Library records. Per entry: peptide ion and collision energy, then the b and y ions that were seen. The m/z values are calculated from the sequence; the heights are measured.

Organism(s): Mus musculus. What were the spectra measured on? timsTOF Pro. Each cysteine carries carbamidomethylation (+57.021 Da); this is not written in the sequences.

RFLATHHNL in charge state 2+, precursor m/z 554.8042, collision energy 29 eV
383.204 737 [y3+]
520.263 650 [y4+]
589.346 708 [b5+]
621.310 592 [y5+]
726.405 999 [b6+]
863.464 340 [b7+]
952.500 398 [y8+]

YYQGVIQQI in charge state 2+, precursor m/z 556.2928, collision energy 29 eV
327.134 583 [b2+]
388.219 408 [y3+]
455.193 466 [b3+]
512.214 475 [b4+]
611.282 999 [b5+]
724.366 391 [b6+]
785.452 500 [y7+]
852.425 200 [b7+]

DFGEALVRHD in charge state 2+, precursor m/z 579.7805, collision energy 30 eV
320.124 333 [b3+]
427.205 359 [y3+]
449.167 762 [b4+]
520.204 377 [b5+]
526.273 333 [y4+]
633.288 473 [b6+]
639.357 377 [y5+]
710.394 657 [y6+]
839.437 307 [y7+]
888.457 377 [b8+]
896.458 999 [y8+]

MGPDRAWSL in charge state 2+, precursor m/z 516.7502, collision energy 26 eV
405.213 523 [y3+]
557.250 578 [b5+]
628.287 367 [b6+]
632.352 180 [y5+]
747.378 281 [y6+]
814.366 804 [b7+]
844.431 952 [y7+]
901.398 406 [b8+]
901.453 999 [y8+]

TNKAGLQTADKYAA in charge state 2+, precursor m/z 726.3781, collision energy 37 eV
324.155 301 [y3+]
472.251 260 [b5+]
585.336 958 [b6+]
638.314 999 [y6+]
713.394 534 [b7+]
739.362 260 [y7+]
814.442 630 [b8+]
867.421 821 [y8+]
980.505 657 [y9+]
1000.506 807 [b10+]
1037.526 287 [y10+]

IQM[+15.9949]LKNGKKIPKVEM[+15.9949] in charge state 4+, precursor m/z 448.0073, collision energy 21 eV
310.160 255 [y5++]
372.707 522 [b6++]
389.185 155 [b3+]
394.164 222 [y3+]
430.749 305 [y7++]
465.266 284 [b8++]
494.797 222 [y8++]
502.269 226 [b4+]
522.259 138 [y4+]
523.307 355 [y9++]
529.313 439 [b9++]
580.329 305 [y10++]
585.855 418 [b10++]
619.312 999 [y5+]
698.429 251 [b12++]
700.918 355 [y12++]
732.396 385 [y6+]
860.491 150 [y7+]

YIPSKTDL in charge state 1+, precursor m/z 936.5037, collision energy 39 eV
461.239 573 [b4+]
476.271 228 [y4+]
563.304 263 [y5+]
589.334 310 [b5+]
660.356 999 [y6+]
690.382 532 [b6+]
805.409 158 [b7+]

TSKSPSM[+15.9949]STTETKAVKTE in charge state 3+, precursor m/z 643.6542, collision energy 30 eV
317.182 304 [b3+]
388.729 571 [y7++]
404.214 186 [b4+]
547.309 316 [y5+]
597.814 422 [y11++]
675.404 304 [y6+]
691.827 664 [b13++]
727.346 316 [b14++]
763.374 875 [y14++]
776.451 496 [y7+]
776.880 869 [b15++]
806.890 999 [y15++]
840.927 410 [b16++]
905.494 391 [y8+]
1006.542 329 [y9+]
1024.462 149 [b10+]